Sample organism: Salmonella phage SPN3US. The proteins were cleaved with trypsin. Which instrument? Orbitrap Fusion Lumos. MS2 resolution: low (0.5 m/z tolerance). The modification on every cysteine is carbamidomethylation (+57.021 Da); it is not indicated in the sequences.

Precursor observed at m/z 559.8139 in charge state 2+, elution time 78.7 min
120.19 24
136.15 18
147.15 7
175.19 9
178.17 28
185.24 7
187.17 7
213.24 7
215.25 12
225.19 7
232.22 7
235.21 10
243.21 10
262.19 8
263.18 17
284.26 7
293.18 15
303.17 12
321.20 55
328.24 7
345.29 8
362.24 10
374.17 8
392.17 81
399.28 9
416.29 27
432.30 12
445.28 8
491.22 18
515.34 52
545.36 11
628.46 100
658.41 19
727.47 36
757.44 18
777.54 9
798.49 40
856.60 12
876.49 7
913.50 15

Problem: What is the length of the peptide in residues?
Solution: The peptide has 10 residues.

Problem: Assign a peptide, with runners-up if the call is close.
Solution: (ac)-YDAVLVAIGR
Chance of being right: 85%
Could also be: none found

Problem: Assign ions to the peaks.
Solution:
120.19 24 ?
136.15 18 imm Y
147.15 7 ?
175.19 9 y1
178.17 28 a1
185.24 7 ?
187.17 7 ?
213.24 7 ?
215.25 12 ?
225.19 7 ?
232.22 7 y2
235.21 10 ?
243.21 10 ?
262.19 8 ?
263.18 17 ?
284.26 7 ?
293.18 15 a2
303.17 12 b2-H2O
321.20 55 b2
328.24 7 y3-NH3
345.29 8 y3
362.24 10 ?
374.17 8 b3-H2O
392.17 81 b3
399.28 9 y4-NH3
416.29 27 y4
432.30 12 ?
445.28 8 ?
491.22 18 b4
515.34 52 y5
545.36 11 ?
628.46 100 y6
658.41 19 ?
727.47 36 y7
757.44 18 ?
777.54 9 ?
798.49 40 y8
856.60 12 ?
876.49 7 ?
913.50 15 y9